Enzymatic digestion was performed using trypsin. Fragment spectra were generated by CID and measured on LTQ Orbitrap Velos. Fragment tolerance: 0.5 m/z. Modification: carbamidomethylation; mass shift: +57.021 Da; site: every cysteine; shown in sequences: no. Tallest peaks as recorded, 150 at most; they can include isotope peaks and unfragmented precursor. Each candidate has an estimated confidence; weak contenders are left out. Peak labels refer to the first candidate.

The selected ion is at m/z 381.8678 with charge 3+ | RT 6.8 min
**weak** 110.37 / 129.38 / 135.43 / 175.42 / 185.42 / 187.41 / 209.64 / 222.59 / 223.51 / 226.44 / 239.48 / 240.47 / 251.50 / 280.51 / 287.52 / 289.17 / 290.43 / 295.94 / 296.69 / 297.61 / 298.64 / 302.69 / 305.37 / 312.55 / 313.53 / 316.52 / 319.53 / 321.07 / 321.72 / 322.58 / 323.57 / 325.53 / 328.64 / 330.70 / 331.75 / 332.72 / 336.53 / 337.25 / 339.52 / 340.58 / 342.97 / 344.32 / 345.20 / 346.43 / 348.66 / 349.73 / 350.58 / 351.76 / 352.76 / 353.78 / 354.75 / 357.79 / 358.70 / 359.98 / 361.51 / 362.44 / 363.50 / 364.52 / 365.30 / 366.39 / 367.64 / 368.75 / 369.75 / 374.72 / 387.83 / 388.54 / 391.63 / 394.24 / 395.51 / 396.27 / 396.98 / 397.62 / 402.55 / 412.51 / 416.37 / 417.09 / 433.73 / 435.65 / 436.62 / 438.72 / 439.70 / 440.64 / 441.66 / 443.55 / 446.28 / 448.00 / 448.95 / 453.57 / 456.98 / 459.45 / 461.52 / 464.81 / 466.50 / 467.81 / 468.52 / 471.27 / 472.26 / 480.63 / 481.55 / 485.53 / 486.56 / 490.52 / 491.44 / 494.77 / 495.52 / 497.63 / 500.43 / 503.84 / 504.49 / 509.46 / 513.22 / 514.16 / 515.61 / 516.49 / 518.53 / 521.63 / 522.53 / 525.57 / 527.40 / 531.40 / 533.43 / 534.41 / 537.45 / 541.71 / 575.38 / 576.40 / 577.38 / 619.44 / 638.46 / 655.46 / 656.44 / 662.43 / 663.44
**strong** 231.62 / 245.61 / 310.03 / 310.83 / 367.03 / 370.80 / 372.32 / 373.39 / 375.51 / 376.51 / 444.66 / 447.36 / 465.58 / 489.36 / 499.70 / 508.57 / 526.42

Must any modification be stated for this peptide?
Yep: a heavy SILAC label on R9.

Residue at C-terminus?
The residue is arginine (R).

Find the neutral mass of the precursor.
First m/z − 1.00728, then × 3: 1142.582 Da.

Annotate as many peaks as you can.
{"185.42": "y1", "313.53": "y2", "412.51": "y3", "526.42": "y4", "655.46": "y5", "396.98": "y6++", "447.36": "y7++", "503.84": "y8++", "489.36": "b4", "310.03": "b5++", "367.03": "b6++", "490.52": "b4 13C", "527.40": "y4 13C", "656.44": "y5 13C"}

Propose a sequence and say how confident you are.
* HLTHENVQR[Label:13C(6)15N(4)]	99%

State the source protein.
Splicing factor 3A subunit 3 (SF3A3, Q12874), residues 339 to 347.

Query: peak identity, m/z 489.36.
The signal at m/z 489.36 corresponds to b4, namely the first 4 residues (HLTH), charge 1+.